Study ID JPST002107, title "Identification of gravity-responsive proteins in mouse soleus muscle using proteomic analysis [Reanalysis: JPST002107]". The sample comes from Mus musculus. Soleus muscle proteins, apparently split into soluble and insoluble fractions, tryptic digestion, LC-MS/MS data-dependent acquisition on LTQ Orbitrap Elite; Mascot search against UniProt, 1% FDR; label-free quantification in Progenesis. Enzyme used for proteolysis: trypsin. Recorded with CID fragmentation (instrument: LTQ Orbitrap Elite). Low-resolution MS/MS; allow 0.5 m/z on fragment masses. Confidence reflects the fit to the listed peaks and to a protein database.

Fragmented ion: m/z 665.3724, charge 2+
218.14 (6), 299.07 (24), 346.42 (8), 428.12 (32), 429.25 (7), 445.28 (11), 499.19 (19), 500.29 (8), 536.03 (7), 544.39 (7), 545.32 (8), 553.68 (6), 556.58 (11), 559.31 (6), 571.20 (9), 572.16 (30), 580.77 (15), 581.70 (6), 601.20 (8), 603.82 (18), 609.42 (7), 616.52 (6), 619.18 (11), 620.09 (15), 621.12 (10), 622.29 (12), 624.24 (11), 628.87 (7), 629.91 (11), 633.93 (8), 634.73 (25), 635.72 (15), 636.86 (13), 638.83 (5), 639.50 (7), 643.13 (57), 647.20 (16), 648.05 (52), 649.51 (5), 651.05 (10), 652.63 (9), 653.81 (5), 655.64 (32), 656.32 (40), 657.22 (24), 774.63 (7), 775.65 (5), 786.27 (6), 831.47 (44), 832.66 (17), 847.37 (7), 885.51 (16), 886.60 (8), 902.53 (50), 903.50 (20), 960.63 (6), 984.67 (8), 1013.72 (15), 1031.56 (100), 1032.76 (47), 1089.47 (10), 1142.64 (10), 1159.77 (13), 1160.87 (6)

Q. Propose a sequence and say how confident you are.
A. [Carbamidomethyl]-IQEAGTEVVKAK
Confidence: high

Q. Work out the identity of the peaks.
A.
* 218.14 = y2
* 299.07 = b2
* 346.42 = y3
* 428.12 = b3
* 429.25 = b3 iso1
* 445.28 = y4
* 499.19 = b4
* 500.29 = b4 iso1
* 544.39 = y5
* 656.32 = precursor-H2O^2
* 774.63 = y7
* 786.27 = b7
* 831.47 = y8
* 832.66 = y8 iso1
* 885.51 = b8
* 886.60 = b8 iso1
* 902.53 = y9
* 903.50 = y9 iso1
* 984.67 = b9
* 1031.56 = y10
* 1142.64 = y11-NH3
* 1159.77 = y11
* 1160.87 = y11 iso1

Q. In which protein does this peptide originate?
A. Malate dehydrogenase, mitochondrial (Mdh2, P08249), residues 230 to 241.

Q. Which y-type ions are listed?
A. y2, y3, y4, y5, y7, y8, y9, y10 and y11.

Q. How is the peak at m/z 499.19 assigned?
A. The peak at m/z 499.19 belongs to b4, i.e. the first 4 residues (IQEA), charge 1+.